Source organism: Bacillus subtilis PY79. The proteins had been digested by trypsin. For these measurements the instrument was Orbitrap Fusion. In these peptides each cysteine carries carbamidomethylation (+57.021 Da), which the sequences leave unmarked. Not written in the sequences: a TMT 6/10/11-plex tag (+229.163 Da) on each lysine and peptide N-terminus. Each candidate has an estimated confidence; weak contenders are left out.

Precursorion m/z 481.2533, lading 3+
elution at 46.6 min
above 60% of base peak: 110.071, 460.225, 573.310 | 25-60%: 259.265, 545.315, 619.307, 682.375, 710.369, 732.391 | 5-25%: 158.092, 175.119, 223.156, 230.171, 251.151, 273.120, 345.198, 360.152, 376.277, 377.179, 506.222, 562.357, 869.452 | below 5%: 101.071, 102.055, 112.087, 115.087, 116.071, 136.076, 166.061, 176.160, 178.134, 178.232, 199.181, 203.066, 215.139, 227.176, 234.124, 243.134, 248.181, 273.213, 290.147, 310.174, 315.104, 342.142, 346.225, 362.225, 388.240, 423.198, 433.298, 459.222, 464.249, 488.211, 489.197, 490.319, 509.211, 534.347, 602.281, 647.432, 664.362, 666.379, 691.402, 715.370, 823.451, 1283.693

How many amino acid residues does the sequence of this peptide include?
Its length is 10 residues.

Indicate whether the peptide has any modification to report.
Modified: yes (deamidation on N1).

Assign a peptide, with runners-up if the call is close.
N(+0.98)DLHLLESDR
Match confidence: secure, 99%

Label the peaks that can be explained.
E immonium at 102.055; H immonium at 110.071; R-NH3 immonium at 112.087; y1-NH3 at 158.092; y1 at 175.119; internal LL-CO at 199.181; internal SD at 203.066; internal LE-CO at 215.139; internal LH-CO at 223.156; internal LL at 227.176; cleaved tag at 230.171; internal LE at 243.134; internal LH at 251.151; y2-NH3 at 273.120; y2 at 290.147; b1 at 345.198; y3-NH3 at 360.152; y3 at 377.179; b2 at 460.225; y4-H2O at 488.211; y4-NH3 at 489.197; y4 at 506.222; a3 at 545.315; b3 at 573.310; y5-NH3 at 602.281; y5 at 619.307; a4 at 682.375; b4 at 710.369; y6-NH3 at 715.370; y6 at 732.391; b5 at 823.451; y7 at 869.452

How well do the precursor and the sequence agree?
The error is -2.1 ppm, given a calculated m/z of 481.2543.

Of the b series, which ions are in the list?
b1, b2, b3, b4 and b5.

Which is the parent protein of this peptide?
Putative NAD(P)H nitroreductase YfkO (yfkO, O34475), residues 128 to 137.

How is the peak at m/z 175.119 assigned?
m/z 175.119 is labelled y1, which refers to the last residue (R), charge 1+.